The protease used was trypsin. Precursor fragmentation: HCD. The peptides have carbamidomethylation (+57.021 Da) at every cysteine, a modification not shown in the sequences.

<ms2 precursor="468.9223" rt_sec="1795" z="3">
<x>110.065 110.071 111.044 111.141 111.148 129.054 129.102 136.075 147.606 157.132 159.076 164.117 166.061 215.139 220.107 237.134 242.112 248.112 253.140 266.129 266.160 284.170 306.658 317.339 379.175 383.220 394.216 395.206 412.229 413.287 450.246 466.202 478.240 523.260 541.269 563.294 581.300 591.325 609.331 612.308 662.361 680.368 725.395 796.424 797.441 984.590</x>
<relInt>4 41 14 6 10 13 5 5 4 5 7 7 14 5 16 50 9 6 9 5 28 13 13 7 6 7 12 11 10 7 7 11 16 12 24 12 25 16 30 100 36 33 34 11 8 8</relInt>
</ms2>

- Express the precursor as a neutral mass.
  M = (m/z − 1.00728) × 3 = 1403.745 Da.

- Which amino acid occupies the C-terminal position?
  The residue is lysine (K).

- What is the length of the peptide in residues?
  Peptide length = 13 residues.

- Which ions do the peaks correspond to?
  284.17	y2
412.23	y3
541.27	y4
612.31	y5
306.66	y5^2
725.40	y6
796.42	y7
237.13	b2
395.21	b4
609.33	b6
680.37	b7
129.10	y1-H2O
266.16	y2-H2O
394.22	y3-H2O
523.26	y4-H2O
110.07	b2-H2O^2
478.24	b5-H2O
591.33	b6-H2O
662.36	b7-H2O
159.08	internal SA
215.14	internal TL
466.20	internal AEQH
110.07	immonium H

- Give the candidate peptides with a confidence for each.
  VHSATLAIAEQHK, 99%

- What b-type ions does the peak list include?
  b2, b4, b6 and b7.

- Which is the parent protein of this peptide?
  Docking protein 4 (DOK4, Q8TEW6), residues 223 to 235.